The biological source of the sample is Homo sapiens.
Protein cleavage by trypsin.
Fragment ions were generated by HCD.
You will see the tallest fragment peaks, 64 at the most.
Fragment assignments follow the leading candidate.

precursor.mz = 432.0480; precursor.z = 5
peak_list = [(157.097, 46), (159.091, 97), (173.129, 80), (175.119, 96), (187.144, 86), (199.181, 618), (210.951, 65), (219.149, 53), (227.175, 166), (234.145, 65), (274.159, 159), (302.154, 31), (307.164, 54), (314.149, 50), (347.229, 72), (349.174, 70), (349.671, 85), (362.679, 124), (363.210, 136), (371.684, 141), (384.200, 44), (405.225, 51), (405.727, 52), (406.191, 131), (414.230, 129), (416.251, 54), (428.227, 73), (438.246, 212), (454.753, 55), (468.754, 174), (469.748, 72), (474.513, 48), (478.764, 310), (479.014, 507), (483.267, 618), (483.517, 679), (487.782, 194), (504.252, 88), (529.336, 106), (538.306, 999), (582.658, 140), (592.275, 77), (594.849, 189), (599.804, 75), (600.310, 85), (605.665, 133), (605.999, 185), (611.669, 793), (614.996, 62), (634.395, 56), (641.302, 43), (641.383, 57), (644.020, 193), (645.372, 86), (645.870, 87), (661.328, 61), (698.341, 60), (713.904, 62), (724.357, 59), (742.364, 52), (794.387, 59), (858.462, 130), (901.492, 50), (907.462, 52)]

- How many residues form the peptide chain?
  Length: 18 residues.

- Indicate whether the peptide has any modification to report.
  Yes, as follows: carbamidomethylation on C13.

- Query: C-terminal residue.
  R = arginine.

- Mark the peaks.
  [(538.31, "y9²⁺"), (611.67, "y15³⁺"), (199.18, "a2"), (438.25, "y7²⁺"), (487.78, "y8²⁺"), (644.02, "y16³⁺"), (594.85, "y10²⁺"), (227.18, "b2"), (582.66, "y14³⁺"), (858.46, "y7-NH3"), (175.12, "y1"), (645.87, "y11²⁺ 13C"), (645.37, "y11²⁺"), (713.90, "y12²⁺"), (742.36, "PSYRHT internal")]

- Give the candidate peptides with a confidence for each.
  1. LLPSYRHTITVSC[Carbamidomethyl]LRAIR: 99%